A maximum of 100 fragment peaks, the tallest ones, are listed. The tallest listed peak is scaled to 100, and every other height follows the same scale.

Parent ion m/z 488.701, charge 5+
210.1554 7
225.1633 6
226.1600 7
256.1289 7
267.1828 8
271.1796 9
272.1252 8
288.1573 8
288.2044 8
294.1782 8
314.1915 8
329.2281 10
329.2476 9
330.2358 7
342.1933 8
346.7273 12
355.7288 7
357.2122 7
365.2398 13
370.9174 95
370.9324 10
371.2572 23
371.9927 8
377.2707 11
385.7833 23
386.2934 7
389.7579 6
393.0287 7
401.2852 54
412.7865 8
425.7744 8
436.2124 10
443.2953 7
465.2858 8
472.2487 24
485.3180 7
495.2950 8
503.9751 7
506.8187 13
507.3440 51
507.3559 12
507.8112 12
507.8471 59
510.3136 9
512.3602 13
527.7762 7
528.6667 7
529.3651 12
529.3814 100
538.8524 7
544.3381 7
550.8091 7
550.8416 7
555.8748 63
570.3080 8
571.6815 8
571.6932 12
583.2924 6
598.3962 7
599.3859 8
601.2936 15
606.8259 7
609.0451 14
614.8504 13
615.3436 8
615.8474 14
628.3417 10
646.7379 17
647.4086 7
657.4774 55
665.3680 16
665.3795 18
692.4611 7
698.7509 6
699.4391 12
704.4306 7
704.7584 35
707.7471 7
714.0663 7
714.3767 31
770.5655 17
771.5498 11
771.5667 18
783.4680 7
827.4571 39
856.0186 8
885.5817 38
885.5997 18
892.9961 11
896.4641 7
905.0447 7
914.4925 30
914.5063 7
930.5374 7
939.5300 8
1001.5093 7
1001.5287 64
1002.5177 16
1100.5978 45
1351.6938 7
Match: TKVSSLIERISDPKDLKKLLR 0.99
Modifications: none
Elemental formula: C108H195N31O32
Share of listed intensity explained: 43%
Backbone bonds with an ion: 10 of 20
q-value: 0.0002
Peak assignments:
271.1796 → y2-17
288.1573 → internal SSL
288.2044 → y2
329.2476 → y5^2
357.2122 → internal KDL
370.9174 → y9^3
377.2707 → y6-17^2
385.7833 → y6^2
401.2852 → y3
443.2953 → y7^2
472.2487 → internal RISD
507.3440 → y8^2
507.8471 → y8^2 13C
512.3602 → y4-17
529.3814 → y4
555.8748 → y9^2
657.4774 → y5
665.3680 → b12^2
704.4306 → y18^3
770.5655 → y6
856.0186 → y14^2
885.5817 → y7

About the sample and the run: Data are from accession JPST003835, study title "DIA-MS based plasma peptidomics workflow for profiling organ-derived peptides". Taxonomy: Mus musculus. Recorded for this sample: material: liver; extract: endogenous peptide extract. No protease was added before measurement. What were the spectra measured on? timsTOF HT.